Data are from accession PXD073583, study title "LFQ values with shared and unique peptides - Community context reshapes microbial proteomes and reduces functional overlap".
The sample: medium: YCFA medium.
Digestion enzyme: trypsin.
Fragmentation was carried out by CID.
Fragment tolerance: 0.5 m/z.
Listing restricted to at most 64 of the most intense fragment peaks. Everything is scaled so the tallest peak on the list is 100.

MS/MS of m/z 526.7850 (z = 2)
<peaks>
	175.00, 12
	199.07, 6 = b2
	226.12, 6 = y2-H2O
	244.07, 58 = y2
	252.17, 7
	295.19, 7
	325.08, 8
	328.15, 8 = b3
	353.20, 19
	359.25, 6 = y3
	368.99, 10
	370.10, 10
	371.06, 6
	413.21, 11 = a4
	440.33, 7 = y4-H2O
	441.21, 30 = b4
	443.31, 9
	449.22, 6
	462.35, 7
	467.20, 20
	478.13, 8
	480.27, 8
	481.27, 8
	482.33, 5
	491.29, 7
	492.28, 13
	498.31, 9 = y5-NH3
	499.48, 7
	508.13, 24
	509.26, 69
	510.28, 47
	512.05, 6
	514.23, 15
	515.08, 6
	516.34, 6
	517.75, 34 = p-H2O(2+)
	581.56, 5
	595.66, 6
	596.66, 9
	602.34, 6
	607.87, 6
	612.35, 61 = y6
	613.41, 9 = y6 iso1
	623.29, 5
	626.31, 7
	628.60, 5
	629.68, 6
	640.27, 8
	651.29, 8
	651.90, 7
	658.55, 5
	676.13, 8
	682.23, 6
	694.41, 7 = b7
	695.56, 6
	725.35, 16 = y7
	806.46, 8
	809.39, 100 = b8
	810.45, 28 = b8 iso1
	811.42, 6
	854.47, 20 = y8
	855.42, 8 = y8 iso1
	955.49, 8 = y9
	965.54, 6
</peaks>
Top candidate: PTELPGVDPK
Est. probability: 0.99
Molecular formula: C47H77N11O16
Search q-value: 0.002
Protein's organism: Butyrivibrio fibrisolvens
Measured neutral mass: 1051.555 Da
Cleavage: one end was not made by the enzyme